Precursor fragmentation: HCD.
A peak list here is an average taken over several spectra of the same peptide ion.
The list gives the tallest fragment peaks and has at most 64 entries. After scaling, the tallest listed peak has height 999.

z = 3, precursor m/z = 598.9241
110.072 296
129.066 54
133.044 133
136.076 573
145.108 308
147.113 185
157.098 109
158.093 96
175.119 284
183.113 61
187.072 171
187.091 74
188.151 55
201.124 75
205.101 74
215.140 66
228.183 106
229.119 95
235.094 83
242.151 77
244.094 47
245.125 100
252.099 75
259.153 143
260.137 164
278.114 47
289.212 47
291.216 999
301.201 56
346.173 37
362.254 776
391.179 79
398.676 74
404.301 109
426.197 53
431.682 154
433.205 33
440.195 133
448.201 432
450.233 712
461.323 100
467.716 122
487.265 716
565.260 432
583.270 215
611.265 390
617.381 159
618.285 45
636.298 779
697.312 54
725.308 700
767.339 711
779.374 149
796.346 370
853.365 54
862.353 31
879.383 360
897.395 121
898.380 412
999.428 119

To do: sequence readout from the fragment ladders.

Precursor (3+) at m/z 598.9241: neutral mass 1793.750 Da.

y series, C-terminal residue first, counted from water plus a proton (19.018):
y1 175.119: +156.101 = R
y ion 450.233: +275.114 = a gap (could be F + Q, in either order)
y ion 565.260: +115.027 = D
y ion 636.298: +71.038 = A
y ion 767.339: +131.041 = M
y ion 898.380: +131.041 = M
y ion 999.428: +101.048 = T
Difference between MH+ and the last y ion: 795.33 = an unresolved gap

b ladder, read from the N-terminal end, beginning with a proton (1.007):
b1 260.137: +259.130 = D with the terminal +144.10
b2 391.179: +131.042 = M
b3 448.201: +57.022 = G
b4 611.265: +163.064 = Y
b5 725.308: +114.043 = N
b6 796.346: +71.038 = A
b7 897.395: +101.049 = T

Result: (itraq4)-DMGYNATMMAD(275.114 Da)R, incomplete where a mass is shown.

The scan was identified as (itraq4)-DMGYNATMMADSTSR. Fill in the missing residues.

- STS: calculated 275.112, observed 275.114
The peptide's calculated mass is 1793.750 Da.

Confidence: 0.99
Fragment annotation: 636.298: y6, 450.233: y4, 767.339: y7, 725.308: b5, 136.076: Y immonium, 448.201: b3, 565.260: y5, 898.380: y8, 611.265: b4, 796.346: b6, 879.383: b7-H2O, 145.108: cleaved tag, 175.119: y1, 583.270: a4, 187.072: internal-AD, 260.137: b1, 897.395: b7, 999.428: y9, 245.125: y2-NH3, 158.093: y1-NH3, 391.179: b2, 697.312: a5, 278.114: internal-YN, 618.285: y6-H2O, 346.173: y3-NH3, 433.205: y4-NH3